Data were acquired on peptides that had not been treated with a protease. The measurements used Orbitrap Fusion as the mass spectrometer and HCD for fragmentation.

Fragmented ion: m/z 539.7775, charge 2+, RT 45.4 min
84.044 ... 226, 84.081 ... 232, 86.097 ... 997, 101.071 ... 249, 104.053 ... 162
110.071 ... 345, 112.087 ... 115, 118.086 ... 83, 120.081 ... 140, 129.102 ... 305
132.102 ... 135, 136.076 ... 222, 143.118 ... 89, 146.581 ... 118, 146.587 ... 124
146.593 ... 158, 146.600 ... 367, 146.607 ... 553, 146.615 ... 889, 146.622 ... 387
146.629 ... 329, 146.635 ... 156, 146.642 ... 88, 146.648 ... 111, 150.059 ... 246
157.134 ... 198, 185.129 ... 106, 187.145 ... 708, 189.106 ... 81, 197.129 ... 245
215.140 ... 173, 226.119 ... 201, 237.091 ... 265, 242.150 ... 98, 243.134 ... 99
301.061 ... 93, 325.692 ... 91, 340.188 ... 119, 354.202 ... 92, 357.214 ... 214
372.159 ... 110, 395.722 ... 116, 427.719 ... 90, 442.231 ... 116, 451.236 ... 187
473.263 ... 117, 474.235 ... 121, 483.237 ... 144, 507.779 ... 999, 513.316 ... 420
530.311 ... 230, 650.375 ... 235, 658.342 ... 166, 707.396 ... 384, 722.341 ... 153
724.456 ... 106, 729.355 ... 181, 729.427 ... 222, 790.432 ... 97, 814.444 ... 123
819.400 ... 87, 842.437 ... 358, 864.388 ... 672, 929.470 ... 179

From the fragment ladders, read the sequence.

The precursor appears at m/z 539.7775 with charge 2+; its neutral mass is 1077.540 Da.

y series, read from the C-terminus, starting from water plus a proton (19.018):
y1 132.102: +113.084 = L/I
y3 357.214: +225.112 = a gap, perhaps P + Q
y4 513.316: +156.102 = R
y5 650.375: +137.059 = H
y6 707.396: +57.021 = G
Spacing between the final y ion and MH+: 371.15 = an unread stretch

b series | from N-terminus | start H+ (1.007):
b 372.159: +371.152 = an unread stretch
b 722.341: +350.182 = an unread stretch
b 819.400: +97.059 = P
Last b ion to whole peptide (MH+, less water): 241.14 = a gap, perhaps L/I + Q

Across the two ladders, b 819.400 to the complement of y 132.102: 128.05 = Q

That gives <gap 371.152>GHRPQL; these steps do not settle the rest. Read L as L or I.

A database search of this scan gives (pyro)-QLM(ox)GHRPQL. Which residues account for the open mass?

- (pyro)-QLM(ox): calculated 371.151, observed 371.152
Peptide mass: 1077.539 Da (calculated).

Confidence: 99%
Peaks accounted for:
507.78 → prec-CH4SO++
86.10 → imm(L/I)
513.32 → y4+
707.40 → y6+
110.07 → imm(H)
101.07 → imm(Q)
197.13 → a2+
650.38 → y5+
84.04 → a1+
357.21 → y3+
658.34 → b6-CH4SO+
104.05 → imm(M)
722.34 → b6+
132.10 → y1+
474.24 → b8++
340.19 → y3-NH3+
395.72 → y7-CH4SO++
112.09 → imm(R-NH3)
372.16 → b3+
243.13 → y2-NH3+
242.15 → y2-H2O+
790.43 → y7-CH4SO+
354.20 → y6++
325.69 → y5++
427.72 → y7++
819.40 → b7+